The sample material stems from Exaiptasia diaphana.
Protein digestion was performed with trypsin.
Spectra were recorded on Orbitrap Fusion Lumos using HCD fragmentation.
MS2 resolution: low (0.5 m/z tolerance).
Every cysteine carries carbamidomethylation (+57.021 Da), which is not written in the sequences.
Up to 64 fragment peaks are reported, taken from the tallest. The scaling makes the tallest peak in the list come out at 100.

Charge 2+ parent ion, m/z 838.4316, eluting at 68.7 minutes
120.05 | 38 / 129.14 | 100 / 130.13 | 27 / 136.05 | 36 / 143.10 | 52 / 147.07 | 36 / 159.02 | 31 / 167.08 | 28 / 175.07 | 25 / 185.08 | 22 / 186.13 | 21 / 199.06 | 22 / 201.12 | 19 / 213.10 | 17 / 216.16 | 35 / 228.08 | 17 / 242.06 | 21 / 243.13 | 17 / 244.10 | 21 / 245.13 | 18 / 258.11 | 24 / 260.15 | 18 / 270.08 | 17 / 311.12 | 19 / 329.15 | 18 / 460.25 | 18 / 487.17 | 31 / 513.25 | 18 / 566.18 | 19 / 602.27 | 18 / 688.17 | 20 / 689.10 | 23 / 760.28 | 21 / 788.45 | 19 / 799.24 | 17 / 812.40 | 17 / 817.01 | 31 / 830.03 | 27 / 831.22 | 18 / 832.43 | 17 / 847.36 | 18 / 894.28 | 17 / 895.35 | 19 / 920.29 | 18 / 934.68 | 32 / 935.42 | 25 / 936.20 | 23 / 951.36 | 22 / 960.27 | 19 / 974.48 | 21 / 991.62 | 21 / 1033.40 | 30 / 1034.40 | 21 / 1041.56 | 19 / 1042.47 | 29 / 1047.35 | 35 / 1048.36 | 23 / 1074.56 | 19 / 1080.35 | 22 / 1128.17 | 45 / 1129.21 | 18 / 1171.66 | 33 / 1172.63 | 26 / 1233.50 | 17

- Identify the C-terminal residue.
  Lysine, written K.

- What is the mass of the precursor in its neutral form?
  1674.849 Da, from (m/z − 1.00728) × 2.

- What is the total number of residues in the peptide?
  14 residues in total.

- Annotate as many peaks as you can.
  129.14: y1-H2O
147.07: y1
216.16: b2
1047.35: y9
159.02: immonium W
1048.36: y9 isotope
199.06: b2-NH3
974.48: b8
242.06: y2-H2O
960.27: y8
311.12: b3-H2O
460.25: y4
329.15: b3
260.15: y2
1233.50: y10

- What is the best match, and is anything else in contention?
  * SKLNWSEELEEAIK - 99%